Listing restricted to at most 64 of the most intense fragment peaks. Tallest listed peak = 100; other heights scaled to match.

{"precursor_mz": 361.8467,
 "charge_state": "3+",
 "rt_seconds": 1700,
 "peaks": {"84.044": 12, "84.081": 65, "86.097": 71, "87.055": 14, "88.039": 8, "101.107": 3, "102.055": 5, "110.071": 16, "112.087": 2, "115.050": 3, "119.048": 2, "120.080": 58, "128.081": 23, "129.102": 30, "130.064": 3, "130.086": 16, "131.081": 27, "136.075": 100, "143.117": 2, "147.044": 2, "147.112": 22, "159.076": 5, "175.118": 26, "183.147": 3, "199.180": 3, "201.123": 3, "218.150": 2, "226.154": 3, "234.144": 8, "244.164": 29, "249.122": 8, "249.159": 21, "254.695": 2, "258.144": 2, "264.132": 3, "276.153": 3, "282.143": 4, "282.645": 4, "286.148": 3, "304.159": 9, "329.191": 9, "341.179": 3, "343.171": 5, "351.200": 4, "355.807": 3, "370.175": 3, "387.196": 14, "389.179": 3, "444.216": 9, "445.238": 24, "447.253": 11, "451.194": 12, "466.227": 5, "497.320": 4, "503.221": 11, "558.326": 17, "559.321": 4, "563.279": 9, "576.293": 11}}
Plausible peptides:
1. KYNNLM(ox)ER [0.95]
PTMs: oxidation on M6
Molecular formula: C45H74N14O15S
Monoisotopic mass: 1082.5179 Da
Error: +0.4 ppm
Explained intensity: 45%
Source protein: Vacuolar transporter chaperone complex subunit 2 (VTC2, P43585)
Residues: 71-78
Protein's organism: Saccharomyces cerevisiae
Observed mass: 1082.518 Da
Fragment assignments: 84.044 -> immonium E-H2O; 84.081 -> immonium K-NH3; 86.097 -> immonium L/I; 87.055 -> immonium N; 101.107 -> a1; 102.055 -> immonium E; 112.087 -> immonium R-NH3; 136.075 -> immonium Y; 175.118 -> y1; 282.645 -> y4++; 286.148 -> y2-H2O; 304.159 -> y2; 387.196 -> y3-CH4SO; 389.179 -> b3-NH3; 451.194 -> y3; 503.221 -> b4-NH3

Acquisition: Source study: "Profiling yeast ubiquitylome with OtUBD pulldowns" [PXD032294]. Material from Saccharomyces cerevisiae was analysed. Conditions of this sample: material: whole cell lysate, affinity pulldown eluate; medium: YPD; time: mid-exponential phase. Digest: trypsin. Acquired on Q Exactive.